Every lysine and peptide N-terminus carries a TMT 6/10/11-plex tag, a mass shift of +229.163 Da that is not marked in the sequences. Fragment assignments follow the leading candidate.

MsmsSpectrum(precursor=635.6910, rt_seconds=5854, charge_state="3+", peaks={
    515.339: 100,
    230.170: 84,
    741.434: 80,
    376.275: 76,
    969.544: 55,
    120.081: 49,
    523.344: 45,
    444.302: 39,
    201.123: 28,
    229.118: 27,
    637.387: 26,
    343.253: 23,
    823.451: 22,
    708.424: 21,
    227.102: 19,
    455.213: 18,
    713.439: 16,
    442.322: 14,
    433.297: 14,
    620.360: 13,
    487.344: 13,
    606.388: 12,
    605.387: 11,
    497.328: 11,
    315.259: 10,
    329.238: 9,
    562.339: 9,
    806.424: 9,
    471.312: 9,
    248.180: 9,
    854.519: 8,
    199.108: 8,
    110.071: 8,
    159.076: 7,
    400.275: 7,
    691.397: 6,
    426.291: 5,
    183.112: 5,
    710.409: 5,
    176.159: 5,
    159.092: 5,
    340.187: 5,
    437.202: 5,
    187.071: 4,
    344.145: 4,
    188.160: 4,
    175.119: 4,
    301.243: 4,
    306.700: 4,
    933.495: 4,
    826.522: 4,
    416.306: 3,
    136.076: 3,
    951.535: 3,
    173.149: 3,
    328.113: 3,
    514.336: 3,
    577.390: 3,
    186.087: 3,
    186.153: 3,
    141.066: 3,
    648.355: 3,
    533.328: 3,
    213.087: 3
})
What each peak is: {"120.081": "imm F", "159.076": "DA-CO internal", "186.087": "AN internal", "187.071": "DA internal", "199.108": "PE-CO internal", "201.123": "LD-CO internal", "227.102": "PE internal", "229.118": "LD internal", "230.170": "cleaved tag", "315.259": "a1", "340.187": "PEL internal", "343.253": "b1", "344.145": "DID internal", "376.275": "y1", "416.306": "a2", "426.291": "b2-H2O", "444.302": "b2", "455.213": "PELD internal", "487.344": "a3", "497.328": "b3-H2O", "515.339": "b3", "523.344": "y2", "620.360": "y3-NH3", "637.387": "y3", "691.397": "y4-NH3", "708.424": "y4", "713.439": "a5", "741.434": "b5", "806.424": "y5-NH3", "823.451": "y5", "826.522": "a6", "854.519": "b6", "951.535": "b7-H2O", "969.544": "b7"}
Best candidate: LTAPELDIDANFK (confidence 99%)
Elemental formula: C81[13C]8H143N17[15N]2O26 | Theoretical neutral mass: 1904.0661 Da | Bond coverage: 11 of 12 | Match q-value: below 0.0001 | Species: Equus caballus | Stretches of unproven order: P4-E5

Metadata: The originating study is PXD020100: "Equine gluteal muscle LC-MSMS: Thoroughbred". The sample derives from Equus caballus. Sample conditions: strain: Thoroughbred; material: gluteus medius muscle; mixed groups: 5 RER-susceptible and 5 control horses in one TMT11 multiplex. Cleaved with trypsin. The instrument used was Q Exactive HF.